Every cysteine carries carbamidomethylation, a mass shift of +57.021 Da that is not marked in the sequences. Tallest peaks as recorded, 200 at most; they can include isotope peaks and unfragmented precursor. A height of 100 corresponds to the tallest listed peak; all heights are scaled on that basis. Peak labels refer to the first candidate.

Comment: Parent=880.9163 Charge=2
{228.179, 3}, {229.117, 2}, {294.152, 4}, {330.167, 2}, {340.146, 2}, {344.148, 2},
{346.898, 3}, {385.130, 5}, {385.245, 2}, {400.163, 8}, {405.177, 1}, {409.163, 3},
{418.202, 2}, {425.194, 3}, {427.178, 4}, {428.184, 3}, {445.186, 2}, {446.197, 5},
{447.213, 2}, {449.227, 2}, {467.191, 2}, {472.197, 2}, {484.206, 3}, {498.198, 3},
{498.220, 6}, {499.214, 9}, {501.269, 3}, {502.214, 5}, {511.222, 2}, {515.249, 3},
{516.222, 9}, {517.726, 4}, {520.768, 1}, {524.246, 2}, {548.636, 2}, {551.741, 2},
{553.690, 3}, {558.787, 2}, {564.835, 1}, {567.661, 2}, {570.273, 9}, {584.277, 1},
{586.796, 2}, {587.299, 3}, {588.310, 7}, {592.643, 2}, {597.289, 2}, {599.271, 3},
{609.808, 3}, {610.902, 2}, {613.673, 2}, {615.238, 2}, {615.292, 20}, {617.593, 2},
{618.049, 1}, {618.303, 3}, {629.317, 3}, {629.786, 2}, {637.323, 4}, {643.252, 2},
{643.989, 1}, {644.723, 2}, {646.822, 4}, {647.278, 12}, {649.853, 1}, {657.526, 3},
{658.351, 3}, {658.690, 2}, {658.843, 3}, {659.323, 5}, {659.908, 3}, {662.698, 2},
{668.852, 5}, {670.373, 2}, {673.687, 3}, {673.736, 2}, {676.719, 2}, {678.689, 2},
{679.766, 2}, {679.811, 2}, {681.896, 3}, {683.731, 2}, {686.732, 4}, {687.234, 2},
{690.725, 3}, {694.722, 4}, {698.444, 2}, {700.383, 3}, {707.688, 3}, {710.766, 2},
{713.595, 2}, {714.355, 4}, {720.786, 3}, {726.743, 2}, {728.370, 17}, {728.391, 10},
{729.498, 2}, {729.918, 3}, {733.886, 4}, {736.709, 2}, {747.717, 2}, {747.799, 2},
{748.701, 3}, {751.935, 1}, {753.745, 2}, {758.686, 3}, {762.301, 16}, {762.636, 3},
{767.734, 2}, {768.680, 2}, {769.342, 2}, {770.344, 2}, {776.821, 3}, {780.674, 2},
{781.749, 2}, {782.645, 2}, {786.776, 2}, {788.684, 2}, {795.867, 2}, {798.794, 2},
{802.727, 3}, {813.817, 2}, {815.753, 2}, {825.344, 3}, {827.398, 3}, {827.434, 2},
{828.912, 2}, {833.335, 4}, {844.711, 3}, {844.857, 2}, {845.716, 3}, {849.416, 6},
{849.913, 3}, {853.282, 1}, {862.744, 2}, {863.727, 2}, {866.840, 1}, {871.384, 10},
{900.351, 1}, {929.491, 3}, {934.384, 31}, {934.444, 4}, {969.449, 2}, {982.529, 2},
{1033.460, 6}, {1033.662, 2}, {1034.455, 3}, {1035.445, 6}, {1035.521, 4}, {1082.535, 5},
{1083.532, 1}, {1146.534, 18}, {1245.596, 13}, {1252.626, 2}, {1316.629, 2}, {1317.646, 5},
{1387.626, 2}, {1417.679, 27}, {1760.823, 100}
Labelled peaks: y2 = 294.152; y5 = 647.278; y6 = 762.301; y7 = 833.335; y8 = 934.384; y9 = 1033.460; y10 = 1146.534; y11 = 1245.596; y12 = 1316.629; y13 = 1417.679; b3 = 344.148; b4 = 445.186; b5 = 516.222; b6 = 615.292; b7 = 728.391; b8 = 827.434; y3-H2O = 405.177; y7-CH4SO = 769.342; y9-CH4SO = 969.449; y10-CH4SO = 1082.535; b4-H2O = 427.178; b5-H2O = 498.220; b6-H2O = 597.289; a6 = 587.299; a7 = 700.383; p = 1760.823; y7-CH4SO isotope = 770.344; y9 isotope = 1034.455; y10-CH4SO isotope = 1083.532
Ranked matches:
* DDITAVLVTADHSEM(ox)K (prob. 0.99)
Modified residues: oxidation on M15; Calculated mass: 1759.8298 Da; Precursor mass error: -6.7 ppm; Backbone bonds with an ion: 10 of 15; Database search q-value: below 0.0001; Taxon: Bos taurus; Observed mass: 1759.818 Da; Stretches of unproven order: D1-I3, H12-E14, M15-K16

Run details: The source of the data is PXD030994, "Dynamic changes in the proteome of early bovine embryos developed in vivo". The sample comes from Bos taurus. Conditions of this sample: strain: Holstein (donor dams); material: pooled embryos; setting: developed in vivo; time: blastocyst. Proteins were digested with trypsin. For these measurements the instrument was timsTOF Pro.